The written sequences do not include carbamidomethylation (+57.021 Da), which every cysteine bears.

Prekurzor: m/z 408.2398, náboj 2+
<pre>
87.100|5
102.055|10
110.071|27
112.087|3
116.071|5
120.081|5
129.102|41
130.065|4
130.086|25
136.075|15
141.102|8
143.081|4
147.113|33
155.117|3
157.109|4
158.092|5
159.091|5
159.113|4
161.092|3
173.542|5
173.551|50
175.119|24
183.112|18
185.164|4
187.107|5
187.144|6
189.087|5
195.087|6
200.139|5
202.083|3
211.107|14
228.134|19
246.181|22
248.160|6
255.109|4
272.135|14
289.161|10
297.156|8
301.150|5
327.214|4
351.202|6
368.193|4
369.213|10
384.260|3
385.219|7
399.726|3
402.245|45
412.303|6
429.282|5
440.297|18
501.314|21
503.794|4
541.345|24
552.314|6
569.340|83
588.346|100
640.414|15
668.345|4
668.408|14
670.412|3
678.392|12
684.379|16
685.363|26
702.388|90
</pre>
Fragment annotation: 175.119 (y1 +R), 289.161 (y2 +N), 402.245 (y3 +I), 501.314 (y4 +V), 588.346 (y5 +S), 702.388 (y6 +N), 228.134 (b2 +IN), 157.109 (y1-H2O), 158.092 (y1-NH3), 272.135 (y2-NH3), 385.219 (y3-NH3), 684.379 (y6-H2O), 685.363 (y6-NH3), 211.107 (b2-NH3), 297.156 (b3-H2O), 200.139 (a2), 399.726 (parent-NH3^2), 159.113 (int. SV-CO), 187.107 (int. SV), 202.083 (int. NS), 301.150 (int. NSV), 112.087 (imm. R-NH3)
Putative peptide: INSVINR
P(correct): 0.99
Mass error: -1.3 ppm | Explained intensity: 44% | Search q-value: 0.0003 | Source protein: S-adenosylmethionine-dependent nucleotide dehydratase RSAD2 (Rsad2, Q8CBB9) | Residues: 221-227 | Species: Mus musculus | Measured neutral mass: 814.465 Da | Order not shown by the fragments: none

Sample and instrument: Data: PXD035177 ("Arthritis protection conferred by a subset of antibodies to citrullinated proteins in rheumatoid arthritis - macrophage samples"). Origin (species): Mus musculus. Digestion of the proteins employed trypsin. Spectra from Orbitrap Fusion Lumos, fragmentation method HCD.